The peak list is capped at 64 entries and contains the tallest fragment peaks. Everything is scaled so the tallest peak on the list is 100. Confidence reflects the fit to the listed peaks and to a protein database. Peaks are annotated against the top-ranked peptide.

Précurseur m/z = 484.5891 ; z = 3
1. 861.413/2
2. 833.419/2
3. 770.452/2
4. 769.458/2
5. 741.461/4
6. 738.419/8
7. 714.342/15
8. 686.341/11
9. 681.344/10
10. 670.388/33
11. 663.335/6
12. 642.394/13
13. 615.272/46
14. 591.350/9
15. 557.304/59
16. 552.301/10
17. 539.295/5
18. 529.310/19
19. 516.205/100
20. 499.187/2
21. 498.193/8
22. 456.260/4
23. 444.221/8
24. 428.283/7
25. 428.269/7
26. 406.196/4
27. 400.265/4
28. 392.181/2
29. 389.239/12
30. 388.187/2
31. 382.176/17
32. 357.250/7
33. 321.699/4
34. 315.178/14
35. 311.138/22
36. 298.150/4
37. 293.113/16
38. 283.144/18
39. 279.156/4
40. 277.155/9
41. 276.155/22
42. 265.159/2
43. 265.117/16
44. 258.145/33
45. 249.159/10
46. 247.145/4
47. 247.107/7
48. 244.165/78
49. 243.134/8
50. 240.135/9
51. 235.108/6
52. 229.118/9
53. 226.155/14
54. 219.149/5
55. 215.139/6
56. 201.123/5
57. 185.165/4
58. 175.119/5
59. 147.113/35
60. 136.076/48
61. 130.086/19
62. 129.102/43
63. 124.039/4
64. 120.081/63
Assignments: y1 +K 147.113, y2 +P 244.165, y3 +L 357.250, y4 +A 428.283, y5 +Y 591.350, y6 +F 738.419, b4 516.205, b5 +V 615.272, b6 +V 714.342, b7 +F 861.413, y1-18 129.102, y1-17 130.086, y2-18 226.155, b4-18 498.193, a7 833.419, internal VF-28 219.149, internal YA 235.108, internal VF 247.145, internal FY-28 283.144, internal FY 311.138, internal FYA 382.176, imm F 120.081, imm Y 136.076
Candidate: ERDDVVFYALPK, probability 0.99
Calculated mass: 1450.7456 Da
Precursor mass error: -0.1 ppm
Bonds covered: 8 of 11
Source protein: Lipoprotein (TDE_0139, Q73RF0)
Location: 571-582
Measured neutral mass: 1450.745 Da
Residues the ladder does not order: E1-D4

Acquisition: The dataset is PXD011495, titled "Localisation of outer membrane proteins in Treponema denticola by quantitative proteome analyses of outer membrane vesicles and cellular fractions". The material is from Treponema denticola ATCC 35405. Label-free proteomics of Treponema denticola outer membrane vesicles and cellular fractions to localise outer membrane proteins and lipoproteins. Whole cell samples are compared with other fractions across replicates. The digest was prepared with trypsin. Run on Q Exactive.